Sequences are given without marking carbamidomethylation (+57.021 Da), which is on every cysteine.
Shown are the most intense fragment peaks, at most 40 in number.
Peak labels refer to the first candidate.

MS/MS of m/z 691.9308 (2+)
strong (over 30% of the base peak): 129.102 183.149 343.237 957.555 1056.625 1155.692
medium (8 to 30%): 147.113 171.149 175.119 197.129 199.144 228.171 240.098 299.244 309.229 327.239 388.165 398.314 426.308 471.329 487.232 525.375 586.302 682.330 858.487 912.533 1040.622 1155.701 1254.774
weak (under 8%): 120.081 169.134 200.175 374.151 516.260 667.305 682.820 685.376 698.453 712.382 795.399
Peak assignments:
129.10  y1-H2O
343.24  y3
1155.69  y10
1056.63  y9
957.56  y8
858.49  y7
147.11  y1
426.31  b4
327.24  b3
1040.62  b9
388.17  internal CNL
228.17  b2
471.33  y4
912.53  b8
299.24  a3
525.38  b5
309.23  b3-H2O
199.14  internal VV
197.13  internal PV
487.23  internal VCNL
171.15  internal VV-CO
398.31  a4
200.18  a2
169.13  internal PV-CO
698.45  y6
374.15  internal VCN
516.26  internal CNLK
Call: KVVVVCNLKPVK (prob. 99%)
Formula: C63H115N17O15S
Bond coverage: 8 of 11
Precursor neutral mass: 1381.847 Da

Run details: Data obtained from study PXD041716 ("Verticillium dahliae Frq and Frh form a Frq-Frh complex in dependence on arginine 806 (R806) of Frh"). The sample was taken from Verticillium dahliae JR2. Conditions of this sample: strain: JR2; material: mycelium; medium: simulated xylem medium; time: 2 days; extract: GFP pull-down eluate. Protein digestion was performed with trypsin. Instrument for these spectra: Q Exactive HF. The peak lists were processed by MaxQuant, which moves fragments of known charge to their 1+ m/z.